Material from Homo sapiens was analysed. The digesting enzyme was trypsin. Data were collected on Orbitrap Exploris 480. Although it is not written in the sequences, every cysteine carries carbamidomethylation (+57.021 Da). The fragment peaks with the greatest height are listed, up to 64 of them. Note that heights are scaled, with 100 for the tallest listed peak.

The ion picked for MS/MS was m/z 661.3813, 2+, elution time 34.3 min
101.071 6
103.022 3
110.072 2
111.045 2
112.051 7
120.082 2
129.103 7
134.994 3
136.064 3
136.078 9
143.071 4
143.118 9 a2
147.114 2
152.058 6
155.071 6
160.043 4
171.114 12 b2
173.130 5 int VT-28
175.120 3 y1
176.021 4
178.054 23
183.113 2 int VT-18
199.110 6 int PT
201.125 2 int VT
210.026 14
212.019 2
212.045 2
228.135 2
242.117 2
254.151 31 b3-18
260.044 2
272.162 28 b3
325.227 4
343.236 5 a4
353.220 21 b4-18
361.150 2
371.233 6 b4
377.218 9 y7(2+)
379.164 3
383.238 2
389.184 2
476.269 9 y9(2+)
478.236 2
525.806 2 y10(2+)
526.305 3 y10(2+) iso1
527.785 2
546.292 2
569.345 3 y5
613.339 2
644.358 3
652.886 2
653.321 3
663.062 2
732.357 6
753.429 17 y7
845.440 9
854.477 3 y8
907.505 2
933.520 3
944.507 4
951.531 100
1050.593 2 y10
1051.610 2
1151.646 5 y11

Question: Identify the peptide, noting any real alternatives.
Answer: AVTVPTPSPTPVR
Est. probability: 0.99
Lower-ranked matches: nothing close

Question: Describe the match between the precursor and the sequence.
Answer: The theoretical value, m/z 661.3774, yields a relative error of +6.0 ppm.

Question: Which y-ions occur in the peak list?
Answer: y1, y5, y7, y8, y9, y10 and y11.

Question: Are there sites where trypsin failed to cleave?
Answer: No missed cleavages.

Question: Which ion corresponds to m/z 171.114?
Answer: Identity of m/z 171.114: b2 - the first 2 residues (AV), charge 1+.